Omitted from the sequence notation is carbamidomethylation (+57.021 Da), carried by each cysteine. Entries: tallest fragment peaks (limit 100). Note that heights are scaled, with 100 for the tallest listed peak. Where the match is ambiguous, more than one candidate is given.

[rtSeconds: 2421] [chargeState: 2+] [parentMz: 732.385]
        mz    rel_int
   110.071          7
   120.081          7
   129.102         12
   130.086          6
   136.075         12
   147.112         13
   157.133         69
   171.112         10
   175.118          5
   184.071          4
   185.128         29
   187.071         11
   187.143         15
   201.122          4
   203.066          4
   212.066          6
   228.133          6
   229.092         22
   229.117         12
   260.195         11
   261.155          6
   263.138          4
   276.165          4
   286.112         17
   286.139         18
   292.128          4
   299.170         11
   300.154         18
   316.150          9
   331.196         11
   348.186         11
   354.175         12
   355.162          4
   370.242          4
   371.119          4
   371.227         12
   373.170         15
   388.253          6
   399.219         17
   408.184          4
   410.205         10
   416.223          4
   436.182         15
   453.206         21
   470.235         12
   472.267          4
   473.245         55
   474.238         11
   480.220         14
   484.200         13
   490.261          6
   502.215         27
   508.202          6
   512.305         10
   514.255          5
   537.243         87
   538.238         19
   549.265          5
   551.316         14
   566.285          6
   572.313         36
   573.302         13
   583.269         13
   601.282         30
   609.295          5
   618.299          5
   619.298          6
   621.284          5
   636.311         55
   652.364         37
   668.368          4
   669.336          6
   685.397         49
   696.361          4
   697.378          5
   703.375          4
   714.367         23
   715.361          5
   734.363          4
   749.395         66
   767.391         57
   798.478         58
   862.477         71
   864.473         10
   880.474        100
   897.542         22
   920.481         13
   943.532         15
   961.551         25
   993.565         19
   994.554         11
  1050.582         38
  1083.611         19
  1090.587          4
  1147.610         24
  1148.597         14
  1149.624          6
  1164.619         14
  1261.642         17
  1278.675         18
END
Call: AINNGLLDTYQLK picked at isotope +1 (confidence 65%); AIN[Deamidated]NGLLDTYQLK (confidence 25%)
Protein's organism: Homo sapiens
Precursor neutral mass: 1462.755 Da (M+1 peak)
Fragment ions under the best match:
- y(1), 147.11
- y(2), 260.20
- y(3), 388.25
- y(4), 551.32
- y(5), 652.36
- y(6), 767.39
- y(7), 880.47
- y(8), 993.57
- y(9), 1050.58
- y(10), 1164.62
- y(11), 1278.68
- b(2), 185.13
- b(3), 299.17
- b(5), 470.24
- y(1)-H2O, 129.10
- y(1)-NH3, 130.09
- y(3)-H2O, 370.24
- y(3)-NH3, 371.23
- y(11)-NH3, 1261.64
- b(5)-NH3, 453.21
- b(6)-NH3, 566.29
- a(2), 157.13
- internal-NNG, 286.11
- internal-GLLD, 399.22
- internal-DTYQ, 508.20
- immonium Y, 136.08

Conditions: Organism: Homo sapiens. Proteins were digested with trypsin. Which fragmentation method? HCD.